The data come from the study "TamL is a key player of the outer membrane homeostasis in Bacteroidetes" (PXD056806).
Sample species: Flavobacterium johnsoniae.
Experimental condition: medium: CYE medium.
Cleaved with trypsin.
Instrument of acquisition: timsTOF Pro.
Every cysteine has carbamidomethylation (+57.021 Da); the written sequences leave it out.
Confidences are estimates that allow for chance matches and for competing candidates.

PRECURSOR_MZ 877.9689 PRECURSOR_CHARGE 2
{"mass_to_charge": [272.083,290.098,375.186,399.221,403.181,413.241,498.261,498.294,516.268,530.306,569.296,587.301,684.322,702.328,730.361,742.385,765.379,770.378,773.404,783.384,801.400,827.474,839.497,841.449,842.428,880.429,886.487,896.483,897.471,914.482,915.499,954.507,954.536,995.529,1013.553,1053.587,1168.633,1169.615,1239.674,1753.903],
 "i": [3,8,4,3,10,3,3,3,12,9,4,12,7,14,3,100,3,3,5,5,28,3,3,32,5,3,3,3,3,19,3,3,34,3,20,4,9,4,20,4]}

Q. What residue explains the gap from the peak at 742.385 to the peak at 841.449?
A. Observed difference: 99.064. Matching residue: valine (V). Residue mass: 99.068.

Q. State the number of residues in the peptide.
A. Residues: 17.

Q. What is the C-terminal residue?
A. The residue is arginine (R).

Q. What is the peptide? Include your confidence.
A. SSDLLADVLVPDGANLR 0.99

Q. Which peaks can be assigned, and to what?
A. {"530.306": "y5", "742.385": "y7", "841.449": "y8", "954.536": "y9", "1168.633": "y11", "1239.674": "y12", "290.098": "b3", "403.181": "b4", "516.268": "b5", "587.301": "b6", "702.328": "b7", "801.400": "b8", "914.482": "b9", "1013.553": "b10", "272.083": "b3-H2O", "498.261": "b5-H2O", "569.296": "b6-H2O", "684.322": "b7-H2O", "783.384": "b8-H2O", "896.483": "b9-H2O", "995.529": "b10-H2O", "375.186": "a4", "773.404": "a8", "886.487": "a9", "399.221": "internal LADV", "413.241": "internal DLLA"}